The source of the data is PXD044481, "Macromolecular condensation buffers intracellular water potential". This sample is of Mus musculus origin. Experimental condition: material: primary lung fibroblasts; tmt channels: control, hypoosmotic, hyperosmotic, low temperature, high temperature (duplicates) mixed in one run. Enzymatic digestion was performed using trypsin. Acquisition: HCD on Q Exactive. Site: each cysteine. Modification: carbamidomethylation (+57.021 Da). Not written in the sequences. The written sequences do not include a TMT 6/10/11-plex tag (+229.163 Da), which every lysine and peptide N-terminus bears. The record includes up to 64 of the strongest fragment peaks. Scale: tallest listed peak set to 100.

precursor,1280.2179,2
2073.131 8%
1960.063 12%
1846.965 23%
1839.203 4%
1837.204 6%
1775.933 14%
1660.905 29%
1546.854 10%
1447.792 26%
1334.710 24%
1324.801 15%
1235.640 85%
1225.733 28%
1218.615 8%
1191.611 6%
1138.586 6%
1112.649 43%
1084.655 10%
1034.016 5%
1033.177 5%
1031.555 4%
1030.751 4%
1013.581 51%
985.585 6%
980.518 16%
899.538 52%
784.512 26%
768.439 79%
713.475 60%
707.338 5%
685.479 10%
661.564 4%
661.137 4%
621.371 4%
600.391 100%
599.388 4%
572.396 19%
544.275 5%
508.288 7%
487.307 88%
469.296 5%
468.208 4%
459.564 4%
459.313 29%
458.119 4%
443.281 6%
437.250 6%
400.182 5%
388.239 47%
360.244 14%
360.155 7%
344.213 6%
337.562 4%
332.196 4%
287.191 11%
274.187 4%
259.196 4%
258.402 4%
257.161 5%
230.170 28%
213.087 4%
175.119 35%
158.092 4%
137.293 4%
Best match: GTVLLADNVIVPGTPDFLAYVR 99%
Mods: only the fixed ones
Chemical formula: C116[13C]4H192N27[15N]O33
Calculated mass: 2558.4311 Da
Precursor error: -3.9 ppm
Bond coverage: 19 of 21
Source protein: Catechol O-methyltransferase (Comt, O88587)
Protein positions: 206-227
Observed mass: 2558.421 Da
Ions assigned: {"b4": 600.391, "b3": 487.307, "y11": 1235.640, "y6": 768.439, "b5": 713.475, "b7": 899.538, "b8": 1013.581, "b2": 388.239, "b9": 1112.649, "y1": 175.119, "a3": 459.313, "y15": 1660.905, "whole tag": 230.170, "b10": 1225.733, "b6": 784.512, "y13": 1447.792, "y12": 1334.710, "y17": 1846.965, "a4": 572.396, "y8": 980.518, "b11": 1324.801, "y16": 1775.933, "a2": 360.244, "y18": 1960.063, "b1": 287.191, "y14": 1546.854, "a9": 1084.655, "a5": 685.479, "y11-NH3": 1218.615, "y19": 2073.131, "y4": 508.288, "internal-PDF": 360.155, "y10": 1138.586, "a8": 985.585, "y3": 437.250, "b3-H2O": 469.296, "internal-PDFLA": 544.275, "y2-NH3": 257.161, "internal-PDFLAY": 707.338, "internal-ADNV": 400.182, "internal-PGTPD": 468.208, "y2": 274.187, "internal-FLA": 332.196, "a1": 259.196, "y5": 621.371, "internal-PD": 213.087, "y1-NH3": 158.092}